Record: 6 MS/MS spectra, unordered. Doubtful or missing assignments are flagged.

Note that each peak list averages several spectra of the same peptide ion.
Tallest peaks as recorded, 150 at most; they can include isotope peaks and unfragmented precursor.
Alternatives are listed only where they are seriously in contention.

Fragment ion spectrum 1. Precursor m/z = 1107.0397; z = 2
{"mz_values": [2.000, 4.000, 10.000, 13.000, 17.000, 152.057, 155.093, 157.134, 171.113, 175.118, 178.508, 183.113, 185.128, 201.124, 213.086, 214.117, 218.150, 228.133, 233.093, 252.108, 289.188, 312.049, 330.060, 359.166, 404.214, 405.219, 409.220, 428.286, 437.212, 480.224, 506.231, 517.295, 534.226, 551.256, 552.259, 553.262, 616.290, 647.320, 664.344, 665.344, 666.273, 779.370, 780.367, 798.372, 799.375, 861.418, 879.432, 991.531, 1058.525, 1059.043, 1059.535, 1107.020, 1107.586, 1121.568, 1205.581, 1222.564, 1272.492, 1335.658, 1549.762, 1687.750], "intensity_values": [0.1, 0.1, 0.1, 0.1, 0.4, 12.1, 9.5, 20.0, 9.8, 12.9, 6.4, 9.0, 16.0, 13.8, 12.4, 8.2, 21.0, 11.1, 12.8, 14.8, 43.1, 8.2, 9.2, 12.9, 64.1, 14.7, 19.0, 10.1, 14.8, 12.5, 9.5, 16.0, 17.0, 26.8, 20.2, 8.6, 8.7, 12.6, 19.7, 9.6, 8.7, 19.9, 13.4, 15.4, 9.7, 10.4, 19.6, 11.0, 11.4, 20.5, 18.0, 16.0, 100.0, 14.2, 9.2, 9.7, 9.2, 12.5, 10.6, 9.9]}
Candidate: LGEHNIDVLEGN[Deamidated]EQFIN[Deamidated]AAK (prob. 98%)
Modifications: deamidation on N12 and deamidation on N17; Backbone bonds with an ion: 11 of 19; Order not fixed by the main ion series: L1-G2, E3-H4, E10-F15, A19-K20
Fragment annotation: 171.11 = b2, 201.12 = y2-NH3, 218.15 = y2, 228.13 = int. NI, 252.11 = int. HN, 289.19 = y3, 404.21 = y4, 405.22 = y4 M+1, 409.22 = a4, 437.21 = b4, 480.22 = int. HNID, 517.30 = y5, 534.23 = b5-NH3, 551.26 = b5, 552.26 = b5 M+1, 553.26 = b5 M+2, 647.32 = b6-NH3, 664.34 = b6, 665.34 = b6 M+1, 779.37 = b7, 780.37 = b7 M+1, 861.42 = b8-NH3, 991.53 = b9, 1222.56 = y11, 1335.66 = y12

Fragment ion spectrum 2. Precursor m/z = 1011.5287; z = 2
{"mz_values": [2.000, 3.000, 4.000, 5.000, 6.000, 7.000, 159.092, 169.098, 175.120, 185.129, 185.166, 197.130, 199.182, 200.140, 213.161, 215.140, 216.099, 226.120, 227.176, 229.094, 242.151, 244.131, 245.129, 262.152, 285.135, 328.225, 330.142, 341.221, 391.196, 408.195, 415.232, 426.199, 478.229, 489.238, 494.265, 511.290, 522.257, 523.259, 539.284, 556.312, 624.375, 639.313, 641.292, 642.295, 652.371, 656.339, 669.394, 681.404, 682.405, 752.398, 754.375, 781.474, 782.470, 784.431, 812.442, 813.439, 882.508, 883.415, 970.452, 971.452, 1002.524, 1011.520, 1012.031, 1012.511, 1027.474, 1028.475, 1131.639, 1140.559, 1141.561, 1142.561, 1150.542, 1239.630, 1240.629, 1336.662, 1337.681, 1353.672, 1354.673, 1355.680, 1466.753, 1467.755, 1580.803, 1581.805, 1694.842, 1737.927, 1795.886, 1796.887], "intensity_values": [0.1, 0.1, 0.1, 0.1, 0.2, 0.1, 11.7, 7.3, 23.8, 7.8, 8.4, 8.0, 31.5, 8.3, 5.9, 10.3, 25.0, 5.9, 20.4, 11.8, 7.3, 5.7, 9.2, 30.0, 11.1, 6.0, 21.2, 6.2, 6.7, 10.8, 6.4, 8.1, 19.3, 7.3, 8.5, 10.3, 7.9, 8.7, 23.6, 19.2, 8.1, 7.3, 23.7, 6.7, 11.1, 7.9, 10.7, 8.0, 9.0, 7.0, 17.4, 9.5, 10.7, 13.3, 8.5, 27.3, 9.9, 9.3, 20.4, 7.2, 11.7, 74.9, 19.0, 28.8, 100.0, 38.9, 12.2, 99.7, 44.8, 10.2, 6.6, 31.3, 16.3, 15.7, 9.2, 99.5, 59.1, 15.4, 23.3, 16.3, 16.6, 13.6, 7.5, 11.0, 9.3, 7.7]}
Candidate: LITNNINVLGSEIYSESR (prob. 99%)
Modifications: none; Backbone bonds with an ion: 16 of 17; Order not fixed by the main ion series: none
Fragment annotation: 175.12 = y1, 185.17 = int. VL-CO, 197.13 = int. IT-H2O, 199.18 = a2, 213.16 = int. VL, 215.14 = int. IT, 216.10 = int. TN, 227.18 = b2, 229.09 = int. NN, 245.13 = y2-NH3, 262.15 = y2, 328.23 = b3, 330.14 = int. TNN, 391.20 = y3, 478.23 = y4, 539.28 = b5-NH3, 556.31 = b5, 641.29 = y5, 642.30 = y5 M+1, 652.37 = b6-NH3, 669.39 = b6, 754.38 = y6, 882.51 = b8, 883.42 = y7, 970.45 = y8, 971.45 = y8 M+1, 1002.52 = p-H2O^2, 1011.52 = p^2, 1012.03 = p^2 M+1, 1027.47 = y9, 1028.48 = y9 M+1, 1140.56 = y10, 1141.56 = y10 M+1, 1142.56 = y10 M+2, 1239.63 = y11, 1240.63 = y11 M+1, 1353.67 = y12, 1354.67 = y12 M+1, 1355.68 = y12 M+2, 1466.75 = y13, 1467.76 = y13 M+1, 1580.80 = y14, 1581.81 = y14 M+1, 1694.84 = y15, 1795.89 = y16, 1796.89 = y16 M+1

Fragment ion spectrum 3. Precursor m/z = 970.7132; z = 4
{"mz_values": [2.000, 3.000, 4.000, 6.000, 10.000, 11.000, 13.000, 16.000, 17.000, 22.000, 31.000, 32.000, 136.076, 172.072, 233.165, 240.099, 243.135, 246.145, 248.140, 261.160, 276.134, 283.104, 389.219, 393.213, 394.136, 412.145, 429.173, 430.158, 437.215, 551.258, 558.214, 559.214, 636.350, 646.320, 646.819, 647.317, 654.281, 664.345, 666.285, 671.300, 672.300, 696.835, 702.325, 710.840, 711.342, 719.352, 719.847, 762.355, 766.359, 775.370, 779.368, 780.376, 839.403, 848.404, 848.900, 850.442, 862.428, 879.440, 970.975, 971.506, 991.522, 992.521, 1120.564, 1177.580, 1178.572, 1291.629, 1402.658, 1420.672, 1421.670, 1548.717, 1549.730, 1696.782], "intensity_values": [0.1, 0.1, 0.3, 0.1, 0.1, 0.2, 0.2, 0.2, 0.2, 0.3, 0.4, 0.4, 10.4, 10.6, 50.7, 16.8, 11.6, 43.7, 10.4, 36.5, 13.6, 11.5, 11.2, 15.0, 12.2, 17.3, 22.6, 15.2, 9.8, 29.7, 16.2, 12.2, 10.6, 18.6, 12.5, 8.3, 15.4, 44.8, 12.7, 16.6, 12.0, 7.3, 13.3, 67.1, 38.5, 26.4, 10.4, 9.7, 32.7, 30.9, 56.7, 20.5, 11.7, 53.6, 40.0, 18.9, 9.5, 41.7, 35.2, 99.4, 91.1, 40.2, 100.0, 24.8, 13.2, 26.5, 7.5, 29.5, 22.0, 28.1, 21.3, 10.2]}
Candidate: LGEHNIDVLEGNEQFINAAKIITHPNFN[Deamidated]GN[Deamidated]TLDN[Deamidated]D (prob. 15%) / LGEHNIDVLEGNEQFINAAKIITHPN[Deamidated]FN[Deamidated]GNTLDN[Deamidated]D (prob. 15%) / LGEHNIDVLEGNEQFIN[Deamidated]AAKIITHPNFN[Deamidated]GNTLDN[Deamidated]D (prob. 15%) / LGEHNIDVLEGNEQFINAAKIITHPN[Deamidated]FN[Deamidated]GN[Deamidated]TLDND (prob. 10%)
Same sequence; the site is what is uncertain.
Fragment annotation, assuming the first: 172.07 = int. GN, 233.17 = int. FI-CO, 243.14 = int. LE, 261.16 = int. FI, 276.13 = b5^2, 389.22 = int. QFI, 429.17 = int. GNEQ, 430.16 = int. EGNE, 437.22 = b4, 551.26 = b5, 636.35 = a6, 646.32 = b12^2, 646.82 = b12^2 M+1, 647.32 = b12^2 M+2, 664.35 = b6, 702.33 = b13-NH3^2, 710.84 = b13^2, 711.34 = b13^2 M+1, 766.36 = b14-NH3^2, 779.37 = b7, 780.38 = b7 M+1, 839.40 = b15-H2O^2, 848.40 = b15^2, 848.90 = b15^2 M+1, 991.52 = b9, 992.52 = b9 M+1, 1120.56 = b10, 1177.58 = b11, 1178.57 = b11 M+1, 1291.63 = b12, 1402.66 = b13-H2O, 1420.67 = b13, 1421.67 = b13 M+1, 1548.72 = b14, 1549.73 = b14 M+1

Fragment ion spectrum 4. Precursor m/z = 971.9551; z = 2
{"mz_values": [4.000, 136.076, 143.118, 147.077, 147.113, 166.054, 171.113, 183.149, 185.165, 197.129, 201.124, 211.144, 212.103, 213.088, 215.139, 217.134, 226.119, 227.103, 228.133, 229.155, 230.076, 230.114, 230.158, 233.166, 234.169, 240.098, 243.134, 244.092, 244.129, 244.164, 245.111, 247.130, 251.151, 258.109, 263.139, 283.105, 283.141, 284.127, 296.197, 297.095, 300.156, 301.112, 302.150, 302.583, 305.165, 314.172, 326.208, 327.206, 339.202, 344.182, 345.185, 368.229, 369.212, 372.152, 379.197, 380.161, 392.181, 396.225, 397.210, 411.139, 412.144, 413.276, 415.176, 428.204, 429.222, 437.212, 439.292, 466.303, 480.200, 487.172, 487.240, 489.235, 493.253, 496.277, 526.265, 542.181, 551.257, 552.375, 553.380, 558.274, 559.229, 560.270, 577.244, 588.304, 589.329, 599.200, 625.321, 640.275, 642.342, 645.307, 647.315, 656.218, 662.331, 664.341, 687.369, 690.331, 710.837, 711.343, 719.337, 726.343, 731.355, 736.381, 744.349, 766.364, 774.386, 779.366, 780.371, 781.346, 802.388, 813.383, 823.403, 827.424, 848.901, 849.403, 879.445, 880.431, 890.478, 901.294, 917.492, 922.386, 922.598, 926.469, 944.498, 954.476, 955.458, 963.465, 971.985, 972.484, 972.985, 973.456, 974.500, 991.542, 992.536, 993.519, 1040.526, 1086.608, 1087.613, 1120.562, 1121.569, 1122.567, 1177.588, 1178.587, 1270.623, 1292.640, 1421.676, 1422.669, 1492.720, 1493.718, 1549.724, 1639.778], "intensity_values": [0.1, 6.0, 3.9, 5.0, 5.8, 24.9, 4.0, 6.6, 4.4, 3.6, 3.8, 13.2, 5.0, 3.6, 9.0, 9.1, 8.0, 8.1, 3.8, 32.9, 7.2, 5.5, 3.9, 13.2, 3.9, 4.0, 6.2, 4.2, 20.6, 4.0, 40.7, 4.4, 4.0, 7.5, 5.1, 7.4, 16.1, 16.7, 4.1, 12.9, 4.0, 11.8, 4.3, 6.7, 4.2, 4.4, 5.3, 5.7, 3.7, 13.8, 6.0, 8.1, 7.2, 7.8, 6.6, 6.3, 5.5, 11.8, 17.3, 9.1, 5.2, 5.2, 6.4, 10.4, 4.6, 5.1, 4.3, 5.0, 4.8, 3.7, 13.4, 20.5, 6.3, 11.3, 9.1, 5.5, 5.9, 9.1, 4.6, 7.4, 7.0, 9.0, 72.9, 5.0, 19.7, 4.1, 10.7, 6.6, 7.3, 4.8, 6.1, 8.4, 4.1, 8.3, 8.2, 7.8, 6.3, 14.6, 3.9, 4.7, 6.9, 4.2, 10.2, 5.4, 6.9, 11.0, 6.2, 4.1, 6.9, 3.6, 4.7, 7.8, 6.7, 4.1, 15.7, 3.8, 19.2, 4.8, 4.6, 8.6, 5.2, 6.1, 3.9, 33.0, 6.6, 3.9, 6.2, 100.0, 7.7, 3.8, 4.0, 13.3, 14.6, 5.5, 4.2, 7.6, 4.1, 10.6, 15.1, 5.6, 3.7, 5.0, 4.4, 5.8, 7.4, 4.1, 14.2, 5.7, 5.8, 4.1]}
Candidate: LGEHNIDVLEGN[Deamidated]EQFIN[Deamidated] (prob. 90%)
Modifications: deamidation on N12 and deamidation on N17; Backbone bonds with an ion: 13 of 16; Order not fixed by the main ion series: L1-G2, V8-L9, I16-N17
Fragment annotation: 143.12 = a2, 171.11 = b2, 247.13 = y2, 300.16 = b3, 437.21 = b4, 487.24 = b9-H2O^2, 496.28 = b9^2, 551.26 = b5, 647.32 = b6-NH3, 664.34 = b6, 711.34 = b13^2, 766.36 = b14-H2O^2, 779.37 = b7, 780.37 = b7 M+1, 813.38 = y14-H2O^2, 848.90 = b15^2, 849.40 = b15^2 M+1, 963.47 = p-NH3^2, 974.50 = b9-NH3, 991.54 = b9, 992.54 = b9 M+1, 1120.56 = b10, 1177.59 = b11, 1178.59 = b11 M+1, 1292.64 = b12, 1421.68 = b13, 1422.67 = b13 M+1, 1549.72 = b14

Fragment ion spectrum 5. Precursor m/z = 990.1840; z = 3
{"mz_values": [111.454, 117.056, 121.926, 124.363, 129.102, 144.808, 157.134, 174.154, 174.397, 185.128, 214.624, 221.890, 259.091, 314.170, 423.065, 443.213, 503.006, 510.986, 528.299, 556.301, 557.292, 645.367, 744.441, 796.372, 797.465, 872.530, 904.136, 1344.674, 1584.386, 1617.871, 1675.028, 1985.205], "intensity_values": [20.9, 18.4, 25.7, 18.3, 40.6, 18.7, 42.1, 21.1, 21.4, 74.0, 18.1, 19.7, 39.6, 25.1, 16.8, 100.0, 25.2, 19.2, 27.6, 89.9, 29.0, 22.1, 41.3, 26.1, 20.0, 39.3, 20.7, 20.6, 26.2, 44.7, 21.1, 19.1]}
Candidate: LAEEIIYGPEHVSTGASNDIKVATNLAR (prob. 90%)
Modifications: none; Backbone bonds with an ion: 7 of 27; From protein: ATP-dependent zinc metalloprotease FtsH (ftsH, P0AAI3); Residues: 474-501; Order not fixed by the main ion series: L1-A2, I6-I20, A23-R28
Fragment annotation: 157.13 = a2, 185.13 = b2, 259.09 = int. EE, 314.17 = b3, 443.21 = b4, 528.30 = a5, 556.30 = b5, 645.37 = y6, 744.44 = y7, 872.53 = y8

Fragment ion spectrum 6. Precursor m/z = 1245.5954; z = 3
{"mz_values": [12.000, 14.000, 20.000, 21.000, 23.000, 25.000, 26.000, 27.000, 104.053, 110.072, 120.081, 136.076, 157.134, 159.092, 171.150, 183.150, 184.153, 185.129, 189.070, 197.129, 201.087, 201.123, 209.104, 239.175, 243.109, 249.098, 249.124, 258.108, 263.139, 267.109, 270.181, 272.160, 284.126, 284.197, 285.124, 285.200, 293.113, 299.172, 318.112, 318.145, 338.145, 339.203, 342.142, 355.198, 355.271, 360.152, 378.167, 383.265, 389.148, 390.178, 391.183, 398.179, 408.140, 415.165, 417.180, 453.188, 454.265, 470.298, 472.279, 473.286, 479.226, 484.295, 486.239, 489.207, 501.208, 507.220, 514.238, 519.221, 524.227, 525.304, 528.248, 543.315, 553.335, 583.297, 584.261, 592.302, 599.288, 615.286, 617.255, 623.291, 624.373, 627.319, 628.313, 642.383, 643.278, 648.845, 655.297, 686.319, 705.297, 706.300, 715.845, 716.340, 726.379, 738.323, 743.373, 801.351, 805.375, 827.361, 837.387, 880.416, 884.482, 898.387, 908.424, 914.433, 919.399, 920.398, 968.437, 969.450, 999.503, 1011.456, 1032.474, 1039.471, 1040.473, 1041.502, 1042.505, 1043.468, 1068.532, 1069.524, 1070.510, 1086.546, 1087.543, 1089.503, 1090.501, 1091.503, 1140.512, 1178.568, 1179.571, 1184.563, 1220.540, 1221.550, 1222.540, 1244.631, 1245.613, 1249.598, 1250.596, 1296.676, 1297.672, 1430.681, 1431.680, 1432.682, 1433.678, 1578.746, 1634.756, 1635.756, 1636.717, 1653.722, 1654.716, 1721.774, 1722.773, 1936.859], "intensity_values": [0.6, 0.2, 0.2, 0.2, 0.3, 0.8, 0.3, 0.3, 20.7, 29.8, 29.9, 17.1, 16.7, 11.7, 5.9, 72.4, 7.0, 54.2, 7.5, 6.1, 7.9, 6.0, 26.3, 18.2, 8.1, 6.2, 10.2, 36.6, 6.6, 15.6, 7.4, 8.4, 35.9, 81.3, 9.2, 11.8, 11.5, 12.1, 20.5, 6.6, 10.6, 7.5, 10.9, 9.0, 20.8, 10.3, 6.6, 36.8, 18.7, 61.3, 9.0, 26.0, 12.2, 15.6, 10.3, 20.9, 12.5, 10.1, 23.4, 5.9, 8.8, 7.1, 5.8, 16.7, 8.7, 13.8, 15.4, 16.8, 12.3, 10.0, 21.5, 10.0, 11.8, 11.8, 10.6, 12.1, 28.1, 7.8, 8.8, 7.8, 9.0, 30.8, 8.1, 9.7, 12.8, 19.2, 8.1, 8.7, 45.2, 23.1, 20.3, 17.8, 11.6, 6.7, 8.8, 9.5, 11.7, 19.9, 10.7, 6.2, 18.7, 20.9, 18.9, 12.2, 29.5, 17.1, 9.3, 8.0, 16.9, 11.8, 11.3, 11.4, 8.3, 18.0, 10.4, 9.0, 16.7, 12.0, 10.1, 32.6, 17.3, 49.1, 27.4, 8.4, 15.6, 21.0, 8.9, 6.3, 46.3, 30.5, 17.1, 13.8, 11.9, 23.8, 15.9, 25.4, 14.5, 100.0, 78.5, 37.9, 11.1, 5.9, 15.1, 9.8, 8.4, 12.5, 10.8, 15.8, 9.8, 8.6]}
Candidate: LAVVSTAN[Deamidated]QDSPLMGEAISGASGFPIMGLDVWEHAY (prob. 90%)
Modifications: deamidation on N8; Backbone bonds with an ion: 14 of 35; From protein: Superoxide dismutase [Mn] (sodA, P00448); Residues: 139-174; Order not fixed by the main ion series: L1-A2, T6-A7, N8-S22, G23-F24, P25-I26, D30-V31, H34-Y36
Fragment annotation: 104.05 = imm M, 110.07 = imm H, 120.08 = imm F, 136.08 = imm Y, 157.13 = a2, 159.09 = imm W, 185.13 = b2, 189.07 = int. MG, 201.09 = int. EA, 201.12 = int. IS, 209.10 = int. HA, 249.10 = int. EH-H2O, 258.11 = int. GEA, 267.11 = int. EH, 270.18 = int. AVV, 272.16 = int. AIS, 284.20 = b3, 285.20 = b3 M+1, 318.11 = int. MGE, 338.15 = int. EHA, 355.27 = a4, 383.27 = b4, 389.15 = int. MGEA, 390.18 = y3, 391.18 = y3 M+1, 417.18 = int. MGLD, 453.19 = int. WEH, 470.30 = b5, 501.21 = y4-H2O, 519.22 = y4, 524.23 = int. WEHA, 528.25 = int. PLMGE, 553.34 = b6-H2O, 599.29 = int. PLMGEA, 624.37 = b7-H2O, 627.32 = int. PIMGLD, 628.31 = int. PIMGLD M+1, 642.38 = b7, 705.30 = y5, 706.30 = y5 M+1, 715.85 = y12^2, 716.34 = y12^2 M+1, 919.40 = y7, 920.40 = y7 M+1, 1032.47 = y8, 1070.51 = b11-NH3, 1089.50 = y9, 1090.50 = y9 M+1, 1091.50 = y9 M+2, 1220.54 = y10, 1221.55 = y10 M+1, 1222.54 = y10 M+2, 1245.61 = p^3, 1430.68 = y12, 1431.68 = y12 M+1, 1432.68 = y12 M+2, 1433.68 = y12 M+3, 1634.76 = y14, 1635.76 = y14 M+1

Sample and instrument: The material is from Escherichia coli. Dissociation method: HCD.